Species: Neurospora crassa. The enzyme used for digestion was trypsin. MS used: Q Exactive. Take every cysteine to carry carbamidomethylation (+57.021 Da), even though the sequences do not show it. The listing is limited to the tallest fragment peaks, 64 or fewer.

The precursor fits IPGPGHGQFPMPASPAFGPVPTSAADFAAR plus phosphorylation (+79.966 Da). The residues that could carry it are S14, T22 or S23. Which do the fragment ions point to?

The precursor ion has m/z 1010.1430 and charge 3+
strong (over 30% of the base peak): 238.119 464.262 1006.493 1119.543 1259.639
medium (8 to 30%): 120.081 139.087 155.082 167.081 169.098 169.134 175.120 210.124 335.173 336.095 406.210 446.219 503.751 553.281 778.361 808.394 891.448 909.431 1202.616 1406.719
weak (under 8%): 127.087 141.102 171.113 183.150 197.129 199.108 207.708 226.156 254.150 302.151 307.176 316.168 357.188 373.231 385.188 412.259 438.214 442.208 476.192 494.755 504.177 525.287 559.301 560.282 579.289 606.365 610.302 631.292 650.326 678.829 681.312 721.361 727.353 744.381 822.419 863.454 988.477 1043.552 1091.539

The site turns out to be S14: IPGPGHGQFPMPAS[Phospho]PAFGPVPTSAADFAAR. y10 at 1006.493, y12 at 1202.616 and y13 at 1259.639 can be explained by S14 but not by T22. ion(s): y10 at 1006.493, y12 at 1202.616 and y13 at 1259.639 | fits: S14 | does not fit: S23.

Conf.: very strong, 99%
Peaks accounted for: {"y10": 1006.493, "b11": 1119.543, "y13": 1259.639, "y4": 464.262, "y12": 1202.616, "int(PV-28)": 169.134, "y10(2+)": 503.751, "b9": 891.448, "y8": 808.394, "y9": 909.431, "int(PG)": 155.082, "int(PA)": 169.098, "int(PAS[Phospho])": 336.095, "y14": 1406.719, "imm(F)": 120.081, "y11(2+)": 553.281, "y1": 175.120, "b14-98(2+)": 678.829, "int(PA-28)": 141.102, "y7": 721.361, "y10-18": 988.477, "b8": 744.381, "b10(2+)": 494.755, "b6": 559.301, "int(PT)": 199.108, "y6": 650.326, "b11(2+)": 560.282, "a9": 863.454, "int(PG-28)": 127.087, "b8-17": 727.353, "int(PT-28)": 171.113, "a2": 183.150, "int(FGP)": 302.151, "y17-98(2+)": 822.419, "int(PAF)": 316.168, "y5": 579.289, "a11": 1091.539, "int(GPV)": 254.150, "int(PV)": 197.129}